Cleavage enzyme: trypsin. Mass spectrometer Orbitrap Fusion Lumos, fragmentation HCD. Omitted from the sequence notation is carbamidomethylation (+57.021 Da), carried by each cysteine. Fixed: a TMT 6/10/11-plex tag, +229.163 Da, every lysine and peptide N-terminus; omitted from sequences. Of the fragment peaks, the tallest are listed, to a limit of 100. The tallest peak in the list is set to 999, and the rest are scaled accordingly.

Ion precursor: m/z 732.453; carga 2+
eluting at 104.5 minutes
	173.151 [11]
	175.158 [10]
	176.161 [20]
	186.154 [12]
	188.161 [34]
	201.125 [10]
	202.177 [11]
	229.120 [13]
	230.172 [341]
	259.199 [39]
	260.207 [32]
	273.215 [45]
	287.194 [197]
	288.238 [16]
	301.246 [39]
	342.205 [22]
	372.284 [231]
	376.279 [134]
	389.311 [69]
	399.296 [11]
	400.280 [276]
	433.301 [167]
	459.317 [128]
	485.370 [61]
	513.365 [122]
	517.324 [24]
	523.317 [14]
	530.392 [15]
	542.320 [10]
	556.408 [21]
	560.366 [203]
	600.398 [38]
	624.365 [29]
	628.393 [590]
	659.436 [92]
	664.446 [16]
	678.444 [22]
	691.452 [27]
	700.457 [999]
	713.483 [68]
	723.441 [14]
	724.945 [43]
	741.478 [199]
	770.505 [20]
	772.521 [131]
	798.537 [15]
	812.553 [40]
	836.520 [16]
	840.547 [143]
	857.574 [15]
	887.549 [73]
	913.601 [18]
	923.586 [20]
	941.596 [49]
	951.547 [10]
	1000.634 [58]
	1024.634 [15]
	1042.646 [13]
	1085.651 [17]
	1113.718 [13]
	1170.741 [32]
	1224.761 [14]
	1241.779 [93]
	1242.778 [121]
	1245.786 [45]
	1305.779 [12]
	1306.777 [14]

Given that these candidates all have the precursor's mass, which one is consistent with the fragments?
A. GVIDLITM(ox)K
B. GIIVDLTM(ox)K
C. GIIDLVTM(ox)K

Result: C, GIIDLVTM(ox)K.

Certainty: near certain
What each peak is:
m/z 376.279: y_1
m/z 523.317: y_2
m/z 624.365: y_3
m/z 723.441: y_4
m/z 836.520: y_5
m/z 951.547: y_6
m/z 287.194: b_1
m/z 400.280: b_2
m/z 513.365: b_3
m/z 628.393: b_4
m/z 741.478: b_5
m/z 840.547: b_6
m/z 941.596: b_7
m/z 459.317: y_2-CH4SO
m/z 560.366: y_3-CH4SO
m/z 659.436: y_4-CH4SO
m/z 772.521: y_5-CH4SO
m/z 887.549: y_6-CH4SO
m/z 1000.634: y_7-CH4SO
m/z 1113.718: y_8-CH4SO
m/z 923.586: b_7-H2O
m/z 1024.634: b_8-CH4SO
m/z 259.199: a_1
m/z 372.284: a_2
m/z 485.370: a_3
m/z 600.398: a_4
m/z 713.483: a_5
m/z 812.553: a_6
m/z 913.601: a_7
m/z 700.457: parent-CH4SO++
m/z 342.205: internal IID
m/z 230.172: intact tag